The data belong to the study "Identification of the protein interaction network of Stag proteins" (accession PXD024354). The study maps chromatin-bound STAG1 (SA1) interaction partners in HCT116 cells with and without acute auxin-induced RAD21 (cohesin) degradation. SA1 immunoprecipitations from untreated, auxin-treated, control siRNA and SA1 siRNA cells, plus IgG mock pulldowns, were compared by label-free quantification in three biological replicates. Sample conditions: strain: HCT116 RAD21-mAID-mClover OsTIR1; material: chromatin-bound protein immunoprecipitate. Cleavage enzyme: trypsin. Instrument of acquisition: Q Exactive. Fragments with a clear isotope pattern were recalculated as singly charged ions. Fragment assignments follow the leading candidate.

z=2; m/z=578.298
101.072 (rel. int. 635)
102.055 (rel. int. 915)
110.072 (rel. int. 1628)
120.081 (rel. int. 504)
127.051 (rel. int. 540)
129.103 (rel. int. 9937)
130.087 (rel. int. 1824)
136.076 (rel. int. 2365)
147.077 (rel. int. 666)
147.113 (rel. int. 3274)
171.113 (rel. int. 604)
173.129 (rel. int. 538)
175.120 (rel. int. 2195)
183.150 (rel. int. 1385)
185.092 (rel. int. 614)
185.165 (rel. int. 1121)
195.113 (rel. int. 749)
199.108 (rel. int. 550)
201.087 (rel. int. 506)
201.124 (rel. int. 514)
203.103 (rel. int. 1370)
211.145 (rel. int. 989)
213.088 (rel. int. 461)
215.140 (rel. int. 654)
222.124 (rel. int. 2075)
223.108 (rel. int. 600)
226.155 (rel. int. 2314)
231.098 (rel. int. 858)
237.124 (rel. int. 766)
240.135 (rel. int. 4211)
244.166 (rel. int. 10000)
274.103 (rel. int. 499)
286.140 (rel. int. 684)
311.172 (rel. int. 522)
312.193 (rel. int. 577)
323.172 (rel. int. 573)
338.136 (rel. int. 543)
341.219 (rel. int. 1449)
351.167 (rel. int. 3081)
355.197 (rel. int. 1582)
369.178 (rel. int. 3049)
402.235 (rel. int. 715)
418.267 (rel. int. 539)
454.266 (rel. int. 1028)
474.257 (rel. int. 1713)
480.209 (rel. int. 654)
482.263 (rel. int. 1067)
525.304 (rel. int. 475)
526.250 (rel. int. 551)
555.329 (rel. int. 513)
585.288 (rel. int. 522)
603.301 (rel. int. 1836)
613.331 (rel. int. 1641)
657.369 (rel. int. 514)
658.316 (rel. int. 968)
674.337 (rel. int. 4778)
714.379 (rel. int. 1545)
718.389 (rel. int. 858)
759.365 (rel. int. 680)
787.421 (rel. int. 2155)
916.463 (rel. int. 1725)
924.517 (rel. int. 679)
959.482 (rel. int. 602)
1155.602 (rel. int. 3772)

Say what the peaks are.
y1 147.113, y2 244.166, y4 474.257, y5 603.301, y6 674.337, y7 787.421, y8 916.463, b2 240.135, b3 369.178, b4 482.263, y1-H2O 129.103, y1-NH3 130.087, y2-H2O 226.155, y3-H2O 355.197, y5-H2O 585.288, b2-H2O 222.124, b2-NH3 223.108, b3-H2O 351.167, a4 454.266, internal AE 201.087, internal ET-CO 203.103, internal ET-H2O 213.088, internal ET 231.098, immonium Q 101.072, immonium E 102.055

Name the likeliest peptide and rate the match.
[-17.0265]-QKELAETEPK (prob. 99%)

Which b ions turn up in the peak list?
b2, b3 and b4.

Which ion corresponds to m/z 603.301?
m/z 603.301, ion y5, the last 5 residues (ETEPK), charge 1+.

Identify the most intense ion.
mz=244.166; ion=y2; description=the last 2 residues (PK), charge 1+

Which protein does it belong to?
Structural maintenance of chromosomes protein 3 (SMC3, Q9UQE7), residues 341 to 350.